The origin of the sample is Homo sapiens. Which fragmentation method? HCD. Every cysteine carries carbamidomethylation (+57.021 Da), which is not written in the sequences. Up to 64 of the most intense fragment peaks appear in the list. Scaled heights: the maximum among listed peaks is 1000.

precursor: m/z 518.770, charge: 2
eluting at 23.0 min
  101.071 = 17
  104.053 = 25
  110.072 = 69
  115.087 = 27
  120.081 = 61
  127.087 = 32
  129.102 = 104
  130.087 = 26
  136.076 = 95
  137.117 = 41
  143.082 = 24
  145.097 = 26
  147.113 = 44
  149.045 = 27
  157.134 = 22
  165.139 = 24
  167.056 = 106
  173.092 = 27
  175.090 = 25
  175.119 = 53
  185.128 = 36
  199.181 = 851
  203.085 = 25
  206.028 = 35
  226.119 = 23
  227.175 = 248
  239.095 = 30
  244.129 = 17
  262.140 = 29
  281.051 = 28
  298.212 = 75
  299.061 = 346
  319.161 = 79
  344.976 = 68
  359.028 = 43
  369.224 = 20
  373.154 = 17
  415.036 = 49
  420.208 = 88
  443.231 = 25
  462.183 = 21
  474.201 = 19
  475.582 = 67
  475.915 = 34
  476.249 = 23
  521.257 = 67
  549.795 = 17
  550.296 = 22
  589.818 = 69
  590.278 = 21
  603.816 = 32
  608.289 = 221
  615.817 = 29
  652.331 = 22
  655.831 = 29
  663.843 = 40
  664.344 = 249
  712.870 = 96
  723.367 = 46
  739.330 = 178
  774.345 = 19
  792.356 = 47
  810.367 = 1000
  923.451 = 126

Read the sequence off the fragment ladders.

Precursor record: m/z 518.770 | charge 2+ | neutral mass 1035.525 Da.

The y series is read from the C-terminus and starts from water plus a proton (19.018):
y1 147.113: +128.095 = K
y2 262.140: +115.027 = D
y3 319.161: +57.021 = G
y4 420.208: +101.047 = T
y5 521.257: +101.049 = T
y6 608.289: +87.032 = S
y7 739.330: +131.041 = M
y8 810.367: +71.037 = A
y9 923.451: +113.084 = L/I
Intact peptide (MH+) less the final y ion: 113.08 = L/I

b ions read from the N-terminal end; the starting point is a proton (1.007):
b2 227.175: +226.168 = a mass that would fit L/I + L/I
b3 298.212: +71.037 = A

Sequence matched: IIAMSTTGDK (theoretical mass 1035.527 Da). The ladders do not distinguish L from I.

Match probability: 99%
Ions assigned: 147.113: y1; 262.140: y2; 319.161: y3; 420.208: y4; 521.257: y5; 608.289: y6; 739.330: y7; 810.367: y8; 923.451: y9; 227.175: b2; 298.212: b3; 129.102: y1-18; 130.087: y1-17; 244.129: y2-18; 590.278: y6-18; 792.356: y8-18; 199.181: a2; 157.134: internal IA-28; 175.090: internal AM-28; 185.128: internal IA; 203.085: internal AM; 104.053: immonium M